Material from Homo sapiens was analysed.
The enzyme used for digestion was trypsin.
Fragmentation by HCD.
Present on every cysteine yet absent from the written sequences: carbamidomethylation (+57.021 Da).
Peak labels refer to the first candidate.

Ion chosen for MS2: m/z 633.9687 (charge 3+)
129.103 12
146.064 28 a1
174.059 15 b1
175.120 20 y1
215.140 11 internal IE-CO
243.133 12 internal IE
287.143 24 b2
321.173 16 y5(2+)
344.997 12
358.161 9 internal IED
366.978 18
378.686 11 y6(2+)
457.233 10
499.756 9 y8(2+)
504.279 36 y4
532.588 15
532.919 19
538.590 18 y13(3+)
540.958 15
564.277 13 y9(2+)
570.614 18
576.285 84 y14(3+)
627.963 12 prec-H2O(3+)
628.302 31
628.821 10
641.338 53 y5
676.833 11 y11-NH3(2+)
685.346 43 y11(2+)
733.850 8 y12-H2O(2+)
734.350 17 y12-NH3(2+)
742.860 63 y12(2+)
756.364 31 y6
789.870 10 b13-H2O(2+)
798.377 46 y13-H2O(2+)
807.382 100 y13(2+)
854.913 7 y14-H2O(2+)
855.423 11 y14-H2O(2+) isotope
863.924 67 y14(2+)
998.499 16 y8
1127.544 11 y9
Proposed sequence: (ac)-MIEDNKENKDHSLER (very high, 99%)
Modifications: acetylation on the N-terminus
Error: +2.6 ppm
Matched intensity: 83%
Bond coverage: 10 of 14
Species: Homo sapiens
Observed mass: 1898.884 Da
Stretches of unproven order: N5-K6, N8-K9, S12-E14